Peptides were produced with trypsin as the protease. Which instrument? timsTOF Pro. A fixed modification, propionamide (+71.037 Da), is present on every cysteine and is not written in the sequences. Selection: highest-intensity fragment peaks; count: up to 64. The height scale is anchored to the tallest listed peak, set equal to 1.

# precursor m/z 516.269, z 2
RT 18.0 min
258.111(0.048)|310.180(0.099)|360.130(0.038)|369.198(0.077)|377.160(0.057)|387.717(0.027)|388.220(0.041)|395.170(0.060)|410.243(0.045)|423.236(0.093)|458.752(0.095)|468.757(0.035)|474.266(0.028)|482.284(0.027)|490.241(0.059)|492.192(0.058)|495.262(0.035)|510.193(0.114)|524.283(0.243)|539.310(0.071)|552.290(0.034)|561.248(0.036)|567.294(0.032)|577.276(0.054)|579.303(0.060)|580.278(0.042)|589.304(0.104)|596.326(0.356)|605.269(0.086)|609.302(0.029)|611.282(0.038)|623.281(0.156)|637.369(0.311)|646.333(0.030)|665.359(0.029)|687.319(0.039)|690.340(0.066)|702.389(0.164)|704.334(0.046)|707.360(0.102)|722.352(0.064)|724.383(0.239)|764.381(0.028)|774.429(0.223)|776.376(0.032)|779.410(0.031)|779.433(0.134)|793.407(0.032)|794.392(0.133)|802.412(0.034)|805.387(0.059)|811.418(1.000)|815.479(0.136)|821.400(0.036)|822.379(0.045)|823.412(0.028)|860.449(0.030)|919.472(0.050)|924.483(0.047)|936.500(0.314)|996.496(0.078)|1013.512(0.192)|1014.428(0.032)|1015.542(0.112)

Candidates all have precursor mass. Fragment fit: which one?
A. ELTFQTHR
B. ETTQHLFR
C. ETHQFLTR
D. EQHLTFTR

D fits best. Per candidate, the matched b and y ions number 0 for A, 0 for B, 0 for C and 8 for D.

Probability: 0.99
Annotated peaks:
- b2, 258.11
- y5-H2O(2+), 310.18
- b3-H2O, 377.16
- y6(2+), 387.72
- b3, 395.17
- y3, 423.24
- b4-H2O, 490.24
- y4, 524.28
- b5, 609.30
- y5, 637.37
- y6, 774.43